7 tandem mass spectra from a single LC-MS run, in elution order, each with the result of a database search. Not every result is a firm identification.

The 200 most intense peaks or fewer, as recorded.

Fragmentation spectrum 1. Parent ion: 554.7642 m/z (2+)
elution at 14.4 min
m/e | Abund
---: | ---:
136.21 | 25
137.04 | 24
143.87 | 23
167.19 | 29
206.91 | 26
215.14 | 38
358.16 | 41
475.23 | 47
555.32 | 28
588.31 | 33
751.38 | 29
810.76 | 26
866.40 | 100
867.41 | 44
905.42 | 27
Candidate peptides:
1. LEDYIGQDR 99%
PTMs: none
Precursor mass error: -5.2 ppm
Peaks accounted for: 215.14 a2, 358.16 b3, 475.23 y4, 588.31 y5, 751.38 y6, 866.40 y7, 867.41 y7 M+1

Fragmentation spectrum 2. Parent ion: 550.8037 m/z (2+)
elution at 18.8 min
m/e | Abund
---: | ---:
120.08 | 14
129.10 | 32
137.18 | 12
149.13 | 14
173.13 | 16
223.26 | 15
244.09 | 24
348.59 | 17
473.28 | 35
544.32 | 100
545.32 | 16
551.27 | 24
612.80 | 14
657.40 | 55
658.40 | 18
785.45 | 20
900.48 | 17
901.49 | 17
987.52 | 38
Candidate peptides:
1. LSDQLAALNR 99%
PTMs: none
Precursor mass error: -5.2 ppm
Peaks accounted for: 173.13 a2, 244.09 DQ internal, 473.28 y4, 544.32 y5, 545.32 y5 M+1, 657.40 y6, 658.40 y6 M+1, 785.45 y7, 900.48 y8, 901.49 y8 M+1, 987.52 y9

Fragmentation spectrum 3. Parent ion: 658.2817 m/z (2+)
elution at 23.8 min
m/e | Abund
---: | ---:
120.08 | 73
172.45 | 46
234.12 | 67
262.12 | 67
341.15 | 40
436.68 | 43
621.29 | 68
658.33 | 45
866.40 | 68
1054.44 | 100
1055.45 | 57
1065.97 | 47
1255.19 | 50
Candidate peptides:
1. NFGMMNPEGYR 90%
PTMs: none
Precursor mass error: +0.2 ppm
Peaks accounted for: 120.08 Imm-F, 234.12 a2, 262.12 b2, 621.29 y5, 866.40 y7, 1054.44 y9, 1055.45 y9 M+1

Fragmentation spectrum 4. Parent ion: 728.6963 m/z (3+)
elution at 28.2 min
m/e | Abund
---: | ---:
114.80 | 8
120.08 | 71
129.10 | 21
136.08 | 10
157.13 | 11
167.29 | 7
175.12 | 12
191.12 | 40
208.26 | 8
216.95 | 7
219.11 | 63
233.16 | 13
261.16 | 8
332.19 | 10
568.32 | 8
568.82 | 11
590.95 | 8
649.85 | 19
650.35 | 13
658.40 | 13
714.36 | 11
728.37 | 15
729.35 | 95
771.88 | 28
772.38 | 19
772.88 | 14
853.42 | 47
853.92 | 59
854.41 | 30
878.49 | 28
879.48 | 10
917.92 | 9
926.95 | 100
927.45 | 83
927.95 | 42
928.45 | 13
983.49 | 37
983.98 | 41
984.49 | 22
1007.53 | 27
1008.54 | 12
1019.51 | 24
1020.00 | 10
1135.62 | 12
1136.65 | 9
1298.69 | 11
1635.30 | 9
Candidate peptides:
1. FAIFYDEYKEGYINQKR 99%
PTMs: none
Precursor mass error: -0.8 ppm
Peaks accounted for: 120.08 Imm-F, 136.08 Imm-Y, 175.12 y1, 191.12 a2, 219.11 b2, 233.16 IF-CO internal, 261.16 IF internal, 332.19 b3, 568.32 y9++, 649.85 y10++, 650.35 y10++ M+1, 658.40 y5, 714.36 y11++, 771.88 y12++, 772.38 y12++ M+1, 772.88 y12++ M+2, 853.42 y13++, 853.92 y13++ M+1, 854.41 y13++ M+2, 878.49 y7, 879.48 y7 M+1, 926.95 y14++, 927.45 y14++ M+1, 927.95 y14++ M+2, 928.45 y14++ M+3, 983.49 y15++, 1007.53 y8, 1135.62 y9, 1298.69 y10

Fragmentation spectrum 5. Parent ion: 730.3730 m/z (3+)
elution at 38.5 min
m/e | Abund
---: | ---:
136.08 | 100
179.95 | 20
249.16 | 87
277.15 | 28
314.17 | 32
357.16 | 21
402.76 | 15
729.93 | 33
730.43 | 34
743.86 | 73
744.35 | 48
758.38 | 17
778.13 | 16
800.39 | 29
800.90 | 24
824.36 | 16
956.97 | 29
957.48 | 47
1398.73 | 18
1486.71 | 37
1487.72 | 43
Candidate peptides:
1. YLAELLPMQKEDFMGIYK 60%
Peaks accounted for: 136.08 Imm-Y, 249.16 a2, 277.15 b2, 314.17 LAE internal, 357.16 PMQ internal, 743.86 y12++, 744.35 y12++ M+1, 758.38 y6, 800.39 y13++, 800.90 y13++ M+1, 956.97 y16++, 957.48 y16++ M+1, 1486.71 y12, 1487.72 y12 M+1

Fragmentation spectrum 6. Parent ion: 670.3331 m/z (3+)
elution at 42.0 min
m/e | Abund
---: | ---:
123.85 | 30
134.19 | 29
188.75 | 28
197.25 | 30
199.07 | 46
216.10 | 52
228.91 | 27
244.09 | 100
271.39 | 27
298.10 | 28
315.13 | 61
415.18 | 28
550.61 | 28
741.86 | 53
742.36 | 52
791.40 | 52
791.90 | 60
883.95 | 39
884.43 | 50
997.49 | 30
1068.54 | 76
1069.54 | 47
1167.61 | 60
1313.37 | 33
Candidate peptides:
1. NEALVDEAVALMKDEYAK 90%
PTMs: none
Precursor mass error: -2.4 ppm
Peaks accounted for: 216.10 a2, 244.09 b2, 298.10 b3-NH3, 315.13 b3, 415.18 VDEA internal, 741.86 y13++, 742.36 y13++ M+1, 791.40 y14++, 791.90 y14++ M+1, 884.43 y7, 997.49 y8, 1068.54 y9, 1069.54 y9 M+1, 1167.61 y10

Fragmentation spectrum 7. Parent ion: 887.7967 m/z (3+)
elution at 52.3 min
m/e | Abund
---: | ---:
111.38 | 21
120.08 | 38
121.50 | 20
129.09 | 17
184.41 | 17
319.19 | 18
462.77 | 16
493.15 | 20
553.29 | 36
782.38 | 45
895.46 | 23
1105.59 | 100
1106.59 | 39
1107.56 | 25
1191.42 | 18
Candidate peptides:
1. DLPQLSNLELFSQAPLIDLDTYR 60%
Peaks accounted for: 120.08 Imm-F, 553.29 y9++, 782.38 y6, 895.46 y7, 1105.59 y9, 1106.59 y9 M+1

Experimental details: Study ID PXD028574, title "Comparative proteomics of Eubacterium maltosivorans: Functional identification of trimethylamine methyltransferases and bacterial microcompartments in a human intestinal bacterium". Derived from Eubacterium maltosivorans. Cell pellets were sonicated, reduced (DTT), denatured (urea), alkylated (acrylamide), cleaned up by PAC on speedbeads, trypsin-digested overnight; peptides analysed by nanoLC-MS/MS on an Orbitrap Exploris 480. The sample: material: cells; medium: basal medium with 2.5 g/L peptone and 2.5 g/L yeast extract; time: late exponential phase. The protease here was trypsin. How were the spectra acquired? On Orbitrap Exploris 480, using HCD.